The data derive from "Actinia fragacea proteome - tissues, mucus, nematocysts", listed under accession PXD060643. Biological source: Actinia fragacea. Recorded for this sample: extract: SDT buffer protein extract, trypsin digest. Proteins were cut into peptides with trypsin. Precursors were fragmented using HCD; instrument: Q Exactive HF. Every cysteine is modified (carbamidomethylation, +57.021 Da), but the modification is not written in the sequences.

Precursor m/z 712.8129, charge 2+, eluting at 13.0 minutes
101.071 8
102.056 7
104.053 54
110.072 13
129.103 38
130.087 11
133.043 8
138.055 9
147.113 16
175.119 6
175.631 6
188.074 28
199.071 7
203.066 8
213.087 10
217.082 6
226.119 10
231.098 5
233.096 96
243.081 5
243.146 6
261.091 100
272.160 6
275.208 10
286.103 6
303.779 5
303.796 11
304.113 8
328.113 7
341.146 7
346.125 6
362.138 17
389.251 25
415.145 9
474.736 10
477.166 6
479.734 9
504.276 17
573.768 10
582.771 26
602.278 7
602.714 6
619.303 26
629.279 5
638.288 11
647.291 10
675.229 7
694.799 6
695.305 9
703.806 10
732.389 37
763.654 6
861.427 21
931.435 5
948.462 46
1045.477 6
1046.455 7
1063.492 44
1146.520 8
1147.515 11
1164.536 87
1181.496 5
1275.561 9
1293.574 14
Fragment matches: 147.113: y1, 275.208: y2, 389.251: y3, 504.276: y4, 619.303: y5, 732.389: y6, 861.427: y7, 948.462: y8, 474.736: y8(2+), 1063.492: y9, 1164.536: y10, 582.771: y10(2+), 1293.574: y11, 647.291: y11(2+), 261.091: b2, 362.138: b3, 477.166: b4, 129.103: y1-18, 130.087: y1-17, 602.278: y5-17, 931.435: y8-17, 1045.477: y9-18, 1046.455: y9-17, 1146.520: y10-18, 1147.515: y10-17, 573.768: y10-18(2+), 1275.561: y11-18, 638.288: y11-18(2+), 243.081: b2-18, 675.229: b6-18, 233.096: a2, 703.806: prec-18(2+), 199.071: int. TD-18, 203.066: int. DS, 213.087: int. ET-18, 217.082: int. TD, 231.098: int. ET, 243.146: int. NK, 286.103: int. TDS-18, 304.113: int. TDS, 328.113: int. ETD-18, 346.125: int. ETD, 102.056: imm. E, 104.053: imm. M
Top candidate: METDSELDDNKK - 0.99
Modified residues: none
Chemical formula: C56H93N15O26S
Theoretical neutral mass: 1423.6137 Da
Precursor mass error: -1.7 ppm
Intensity explained: 84%
Bond coverage: 11 of 11
Stretches of unproven order: none